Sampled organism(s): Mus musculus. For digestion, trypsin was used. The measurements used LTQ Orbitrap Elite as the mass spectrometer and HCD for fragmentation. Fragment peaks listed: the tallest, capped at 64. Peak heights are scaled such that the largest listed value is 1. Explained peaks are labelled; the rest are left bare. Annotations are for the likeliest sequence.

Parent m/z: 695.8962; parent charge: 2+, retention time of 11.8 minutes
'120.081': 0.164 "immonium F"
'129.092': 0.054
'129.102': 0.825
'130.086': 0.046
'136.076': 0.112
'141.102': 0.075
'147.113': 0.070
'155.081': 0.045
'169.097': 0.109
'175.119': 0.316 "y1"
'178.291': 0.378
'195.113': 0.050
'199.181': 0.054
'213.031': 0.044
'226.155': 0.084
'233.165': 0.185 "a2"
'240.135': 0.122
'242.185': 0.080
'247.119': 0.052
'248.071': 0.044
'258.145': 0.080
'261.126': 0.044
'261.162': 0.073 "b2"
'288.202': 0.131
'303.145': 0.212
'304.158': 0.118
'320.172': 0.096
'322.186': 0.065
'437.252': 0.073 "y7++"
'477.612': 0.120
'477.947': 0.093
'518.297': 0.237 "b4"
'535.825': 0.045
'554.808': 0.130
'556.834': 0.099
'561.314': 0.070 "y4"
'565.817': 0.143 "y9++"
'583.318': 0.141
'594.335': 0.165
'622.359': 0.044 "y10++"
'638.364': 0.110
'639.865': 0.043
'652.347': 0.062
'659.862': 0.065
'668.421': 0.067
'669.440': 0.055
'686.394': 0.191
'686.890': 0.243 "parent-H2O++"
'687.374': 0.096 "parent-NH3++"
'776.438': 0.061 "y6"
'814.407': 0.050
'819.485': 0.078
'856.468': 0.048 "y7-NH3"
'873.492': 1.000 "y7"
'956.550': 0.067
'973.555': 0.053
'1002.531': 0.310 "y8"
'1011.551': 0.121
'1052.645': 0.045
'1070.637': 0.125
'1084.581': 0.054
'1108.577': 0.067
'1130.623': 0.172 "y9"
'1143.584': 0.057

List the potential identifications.
FLKEPSKTWVR, 99%

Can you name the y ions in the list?
y1, y4, y6, y7, y8, y9 and y10.

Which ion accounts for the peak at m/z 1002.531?
m/z 1002.531 is labelled y8, which refers to the last 8 residues (EPSKTWVR), charge 1+.